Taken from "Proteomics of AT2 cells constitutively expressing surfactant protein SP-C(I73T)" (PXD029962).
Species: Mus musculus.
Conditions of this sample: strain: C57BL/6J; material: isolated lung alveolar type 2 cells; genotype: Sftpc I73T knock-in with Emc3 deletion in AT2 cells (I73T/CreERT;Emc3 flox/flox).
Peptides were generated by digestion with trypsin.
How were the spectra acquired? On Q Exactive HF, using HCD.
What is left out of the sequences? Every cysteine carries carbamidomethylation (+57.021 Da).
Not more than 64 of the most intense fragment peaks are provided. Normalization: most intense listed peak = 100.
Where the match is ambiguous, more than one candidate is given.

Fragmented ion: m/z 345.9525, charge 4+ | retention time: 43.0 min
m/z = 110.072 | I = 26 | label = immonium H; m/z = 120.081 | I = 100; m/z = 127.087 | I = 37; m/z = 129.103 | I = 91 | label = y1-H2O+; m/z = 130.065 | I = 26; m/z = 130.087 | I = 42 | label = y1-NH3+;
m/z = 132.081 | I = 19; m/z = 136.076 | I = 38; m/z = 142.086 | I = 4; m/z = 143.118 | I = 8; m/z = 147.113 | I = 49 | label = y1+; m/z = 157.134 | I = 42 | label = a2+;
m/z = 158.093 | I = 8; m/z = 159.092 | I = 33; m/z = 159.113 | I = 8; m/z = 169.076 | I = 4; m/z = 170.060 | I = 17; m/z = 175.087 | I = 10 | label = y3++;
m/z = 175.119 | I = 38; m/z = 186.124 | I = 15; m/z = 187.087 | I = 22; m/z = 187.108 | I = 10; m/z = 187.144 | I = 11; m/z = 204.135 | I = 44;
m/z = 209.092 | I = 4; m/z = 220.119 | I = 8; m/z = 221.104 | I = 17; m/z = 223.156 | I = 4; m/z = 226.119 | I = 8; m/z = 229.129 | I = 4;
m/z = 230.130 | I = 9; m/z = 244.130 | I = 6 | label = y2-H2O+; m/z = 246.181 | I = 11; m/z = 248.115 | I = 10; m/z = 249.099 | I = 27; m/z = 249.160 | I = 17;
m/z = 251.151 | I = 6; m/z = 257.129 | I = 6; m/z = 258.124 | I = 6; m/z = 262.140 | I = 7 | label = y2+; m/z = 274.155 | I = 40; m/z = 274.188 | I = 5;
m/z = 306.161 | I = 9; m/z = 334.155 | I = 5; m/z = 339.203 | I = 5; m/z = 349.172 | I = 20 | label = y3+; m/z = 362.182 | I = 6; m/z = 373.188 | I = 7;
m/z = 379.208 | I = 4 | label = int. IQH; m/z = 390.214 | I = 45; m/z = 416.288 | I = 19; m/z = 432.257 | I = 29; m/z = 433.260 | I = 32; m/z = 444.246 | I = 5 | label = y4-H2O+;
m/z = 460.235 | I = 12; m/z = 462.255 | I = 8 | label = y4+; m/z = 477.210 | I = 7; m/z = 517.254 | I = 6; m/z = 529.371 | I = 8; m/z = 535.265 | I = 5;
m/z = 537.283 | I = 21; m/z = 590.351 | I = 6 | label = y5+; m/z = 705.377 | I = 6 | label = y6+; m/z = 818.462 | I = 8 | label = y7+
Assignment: IAIQHLDKISDK
Confidence: 99%
PTMs: none | Formula: C61H105N17O19 | Calculated monoisotopic mass: 1379.7773 Da | Intensity explained: 28% | Backbone bonds with an ion: 7 of 11 | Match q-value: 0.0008 | Protein match: T-complex protein 1 subunit epsilon (Cct5, P80316) | Residues: 143-154 | Organism: Mus musculus